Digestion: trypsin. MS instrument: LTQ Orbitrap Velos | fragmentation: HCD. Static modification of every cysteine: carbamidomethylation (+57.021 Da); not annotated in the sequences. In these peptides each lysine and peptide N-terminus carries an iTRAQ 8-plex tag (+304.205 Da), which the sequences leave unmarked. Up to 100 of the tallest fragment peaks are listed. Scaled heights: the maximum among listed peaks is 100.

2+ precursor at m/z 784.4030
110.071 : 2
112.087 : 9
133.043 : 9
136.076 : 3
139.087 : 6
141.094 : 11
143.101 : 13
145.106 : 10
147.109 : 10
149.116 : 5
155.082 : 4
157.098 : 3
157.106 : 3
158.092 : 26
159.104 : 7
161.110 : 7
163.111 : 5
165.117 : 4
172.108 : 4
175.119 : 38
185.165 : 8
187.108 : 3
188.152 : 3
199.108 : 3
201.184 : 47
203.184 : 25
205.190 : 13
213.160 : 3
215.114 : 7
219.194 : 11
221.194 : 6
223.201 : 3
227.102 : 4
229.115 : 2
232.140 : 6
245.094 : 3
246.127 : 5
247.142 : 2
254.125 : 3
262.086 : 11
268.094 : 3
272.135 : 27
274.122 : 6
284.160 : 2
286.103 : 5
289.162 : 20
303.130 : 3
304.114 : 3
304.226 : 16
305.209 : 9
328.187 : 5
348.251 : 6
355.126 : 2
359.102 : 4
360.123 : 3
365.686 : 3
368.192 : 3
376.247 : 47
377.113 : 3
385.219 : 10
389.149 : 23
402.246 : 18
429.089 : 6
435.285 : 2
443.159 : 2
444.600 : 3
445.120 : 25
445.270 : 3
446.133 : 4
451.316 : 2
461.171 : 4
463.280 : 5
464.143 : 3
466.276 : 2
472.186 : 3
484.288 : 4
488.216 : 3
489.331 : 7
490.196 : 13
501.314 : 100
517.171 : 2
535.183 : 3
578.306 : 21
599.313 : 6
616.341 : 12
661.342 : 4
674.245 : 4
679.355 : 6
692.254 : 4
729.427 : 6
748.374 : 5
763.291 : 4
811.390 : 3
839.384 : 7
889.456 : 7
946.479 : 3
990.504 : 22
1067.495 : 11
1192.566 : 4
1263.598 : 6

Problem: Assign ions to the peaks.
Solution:
* 175.119 = y1 +R
* 232.140 = y2 +G
* 289.162 = y3 +G
* 402.246 = y4 +I
* 501.314 = y5 +V
* 616.341 = y6 +D
* 729.427 = y7 +L
* 889.456 = y8 +C
* 990.504 = y9 +T
* 1192.566 = y11 +SD
* 376.247 = b1 +A
* 463.280 = b2 +S
* 578.306 = b3 +D
* 679.355 = b4 +T
* 839.384 = b5 +C
* 1067.495 = b7 +LD
* 157.106 = y1-18
* 158.092 = y1-17
* 215.114 = y2-17
* 272.135 = y3-17
* 385.219 = y4-17
* 484.288 = y5-17
* 599.313 = y6-17
* 445.270 = b2-18
* 661.342 = b4-18
* 348.251 = a1
* 435.285 = a2
* 811.390 = a5
* 185.165 = internal VI-28
* 213.160 = internal VI
* 229.115 = internal LD
* 246.127 = internal CL-28
* 262.086 = internal TC
* 274.122 = internal CL
* 286.103 = internal SDT-18
* 304.114 = internal SDT
* 328.187 = internal LDV
* 359.102 = internal DTC-18
* 377.113 = internal DTC
* 389.149 = internal CLD
* 464.143 = internal SDTC
* 488.216 = internal CLDV
* 490.196 = internal DTCL
* 112.087 = R-17 immonium
* 133.043 = C(cam) immonium
* 305.209 = whole tag

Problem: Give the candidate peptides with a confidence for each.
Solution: ASDTCLDVIGGR
Est. probability: 99%
Runners-up: none in contention

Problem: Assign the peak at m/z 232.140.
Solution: What appears at m/z 232.140 is y2, namely the last 2 residues (GR), charge 1+.

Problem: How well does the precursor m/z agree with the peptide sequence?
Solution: Theoretical m/z 784.4062; mass error -4.1 ppm.

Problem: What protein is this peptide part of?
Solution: Crystallin beta-gamma domain containing 3 (Crybg3, M0RDY6, Rattus norvegicus), residues 2871 to 2882; it is shared, with other genes numbering 1.

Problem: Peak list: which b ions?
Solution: b1, b2, b3, b4, b5 and b7.